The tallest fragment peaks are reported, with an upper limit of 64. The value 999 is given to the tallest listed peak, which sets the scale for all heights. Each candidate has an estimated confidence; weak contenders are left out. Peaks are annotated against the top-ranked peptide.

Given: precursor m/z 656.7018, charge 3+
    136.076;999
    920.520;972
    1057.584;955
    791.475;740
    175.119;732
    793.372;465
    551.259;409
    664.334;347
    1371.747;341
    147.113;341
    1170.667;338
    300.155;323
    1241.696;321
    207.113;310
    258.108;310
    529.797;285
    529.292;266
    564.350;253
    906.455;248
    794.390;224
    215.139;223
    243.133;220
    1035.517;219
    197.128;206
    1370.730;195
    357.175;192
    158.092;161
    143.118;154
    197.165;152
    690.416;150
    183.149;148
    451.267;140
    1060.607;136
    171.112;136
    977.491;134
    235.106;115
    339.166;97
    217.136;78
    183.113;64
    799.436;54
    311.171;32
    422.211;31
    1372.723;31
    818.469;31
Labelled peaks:
| m/z | ion |
|---|---|
| 136.076 | imm. Y |
| 143.118 | internal AV-CO |
| 158.092 | y1-NH3 |
| 171.112 | internal AV |
| 175.119 | y1 |
| 215.139 | internal LE-CO |
| 243.133 | internal LE |
| 258.108 | internal EGA |
| 300.155 | internal LEG |
| 339.166 | internal ENI-H2O |
| 357.175 | internal ENI |
| 451.267 | y3 |
| 529.292 | y8^2+ |
| 529.797 | y8^2+ isotope |
| 564.350 | y4 |
| 791.475 | y6 |
| 799.436 | y14^2+ |
| 920.520 | y7 |
| 1057.584 | y8 |
| 1170.667 | y9 |
| 1241.696 | y10 |
| 1370.730 | y11 |
ID: KLEGAVEAIHENILYLR
Estimated confidence: 50%
Next best: KLEGAVEAIHENLIYLR, 50%
Likely co-fragmented peptide: HGVQELEIELQSQLSKK (3+), giving y1 147.113, b4 422.211, b5 551.259, y6 690.416, y7 818.469

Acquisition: Species of origin: Arabidopsis thaliana. Liquid-grown seedling roots treated with NAA; DTSSP crosslinking, microsome solubilisation in CHAPS, anti-GFP magnetic bead co-IP; short SDS-PAGE, in-gel trypsin digestion; C18 nanoLC 60 min gradient, Q Exactive HF, top-12 HCD. Peptides were generated by digestion with trypsin.